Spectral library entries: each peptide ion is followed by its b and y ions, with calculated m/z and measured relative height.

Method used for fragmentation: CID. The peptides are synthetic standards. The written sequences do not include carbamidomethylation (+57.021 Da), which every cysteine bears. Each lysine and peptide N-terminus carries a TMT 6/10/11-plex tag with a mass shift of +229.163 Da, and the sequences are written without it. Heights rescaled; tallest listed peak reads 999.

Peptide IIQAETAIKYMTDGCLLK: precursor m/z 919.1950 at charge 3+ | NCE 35
301.7256 28 y3^2
343.2543 295 b1
376.2757 394 y1
456.3383 324 b2
489.3598 113 y2
584.3969 211 b3
602.4438 155 y3
655.4340 70 b4
665.3408 28 y9^2
713.9553 549 b9^2
762.4745 127 y4
784.4766 338 b5
795.4870 450 b10^2
819.4960 999 y5
843.9698 338 y10^2
861.0072 380 b11^2
885.5243 197 b6
900.5118 478 y11^2
911.5311 14 b12^2
934.5229 127 y6
936.0304 127 y12^2
956.5614 113 b7
969.0446 788 b13^2
986.5542 281 y13^2
997.5553 127 b14^2
1035.5706 155 y7
1051.0756 211 y14^2
1069.6455 197 b8
1077.5706 197 b15^2
1086.5941 253 y15^2
1134.1127 197 b16^2
1150.6234 225 y16^2
1166.6111 169 y8
1190.6547 338 b17^2
1207.1654 295 y17^2
1329.6744 197 y9
1589.9667 14 b10
1686.9323 14 y10
1800.0164 14 y11
1937.0818 28 b13

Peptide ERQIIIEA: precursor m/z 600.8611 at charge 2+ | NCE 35
219.0975 10 y2
332.1816 20 y3
359.2128 20 b1
378.7319 150 b4^2
421.7584 190 y7^2
435.2740 220 b5^2
445.2657 20 y4
491.8160 330 b6^2
515.3139 40 b2
556.3373 999 b7^2
558.3497 40 y5
756.4565 30 b4
842.5094 10 y7
869.5406 80 b5
982.6247 100 b6

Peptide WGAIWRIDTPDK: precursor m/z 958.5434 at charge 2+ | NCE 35
376.2757 470 y1
416.2495 30 b1
473.2710 40 b2
491.3027 50 y2
544.3081 60 b3
588.3555 120 y3
614.3455 120 b8^2
630.3509 20 y8^2
657.3922 80 b4
664.8693 30 b9^2
689.4031 729 y4
713.3956 10 b10^2
722.4115 20 y10^2
750.9222 10 y11^2
770.9091 509 b11^2
804.4301 50 y5
843.4715 70 b5
917.5141 80 y6
999.5726 40 b6
1073.6152 30 y7
1112.6566 30 b7
1227.6836 999 b8
1259.6946 40 y8
1328.7313 100 b9
1372.7786 20 y9
1425.7841 10 b10
1443.8157 20 y10
1500.8372 40 y11
1540.8110 579 b11

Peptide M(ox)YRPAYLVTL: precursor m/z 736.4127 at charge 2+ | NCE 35
233.1496 80 y2
332.2180 20 y3
377.2056 50 b1
432.7336 10 b5^2
445.3021 50 y4
514.2653 70 b6^2
540.2689 20 b2
548.3135 10 y9^2
570.8073 260 b7^2
608.3654 10 y5
620.3415 769 b8^2
670.8654 999 b9^2
679.4025 270 y6
696.3701 80 b3
776.4553 40 y7
864.4599 20 b5
932.5564 20 y8
1027.5232 50 b6
1095.6198 80 y9
1140.6073 120 b7
1239.6758 200 b8

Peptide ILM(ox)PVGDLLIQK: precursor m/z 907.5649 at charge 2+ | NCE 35
343.2543 250 b1
376.2757 190 y1
456.3383 450 b2
504.3343 220 y2
603.3737 390 b3
606.3817 70 y9^2
617.4184 190 y3
679.8994 20 y10^2
730.5024 110 y4
736.4414 50 y11^2
799.4949 120 b5
843.5865 649 y5
856.5164 60 b6
958.6135 80 y6
971.5433 310 b7
1015.6349 280 y7
1084.6274 60 b8
1114.7034 30 y8
1197.7114 110 b9
1211.7561 999 y9
1310.7955 140 b10
1358.7915 120 y10
1438.8541 80 b11
1471.8756 150 y11